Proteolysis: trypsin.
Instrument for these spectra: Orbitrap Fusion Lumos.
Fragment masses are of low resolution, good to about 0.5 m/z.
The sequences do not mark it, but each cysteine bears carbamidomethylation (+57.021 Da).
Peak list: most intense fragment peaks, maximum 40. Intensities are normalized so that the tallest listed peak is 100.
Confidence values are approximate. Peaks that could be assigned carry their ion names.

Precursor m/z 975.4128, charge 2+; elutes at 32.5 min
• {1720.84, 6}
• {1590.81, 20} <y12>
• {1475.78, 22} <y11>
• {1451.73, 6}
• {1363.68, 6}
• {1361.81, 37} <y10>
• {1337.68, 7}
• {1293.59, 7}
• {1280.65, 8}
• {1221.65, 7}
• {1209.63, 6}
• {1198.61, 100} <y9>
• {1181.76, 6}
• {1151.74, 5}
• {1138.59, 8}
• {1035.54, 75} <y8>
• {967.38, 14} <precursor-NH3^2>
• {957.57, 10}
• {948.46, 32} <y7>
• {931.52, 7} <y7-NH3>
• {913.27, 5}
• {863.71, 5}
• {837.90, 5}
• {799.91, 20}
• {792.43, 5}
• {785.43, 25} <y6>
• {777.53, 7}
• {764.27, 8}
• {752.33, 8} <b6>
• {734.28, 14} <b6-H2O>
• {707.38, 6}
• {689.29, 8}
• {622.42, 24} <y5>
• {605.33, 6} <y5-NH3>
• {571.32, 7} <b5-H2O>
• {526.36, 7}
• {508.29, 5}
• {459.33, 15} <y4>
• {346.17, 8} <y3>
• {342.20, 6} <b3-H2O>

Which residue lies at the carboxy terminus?
Arginine, R.

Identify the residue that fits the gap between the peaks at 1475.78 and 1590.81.
Observed difference: 115.03. Matching residue: aspartate (D). Residue mass: 115.03.

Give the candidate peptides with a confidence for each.
* ETEDNYYSYYYLNGR, probability 99%

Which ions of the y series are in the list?
y3, y4, y5, y6, y7, y8, y9, y10, y11 and y12.

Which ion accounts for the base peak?
The m/z 1198.61 peak is y9, meaning the last 9 residues (YSYYYLNGR), charge 1+.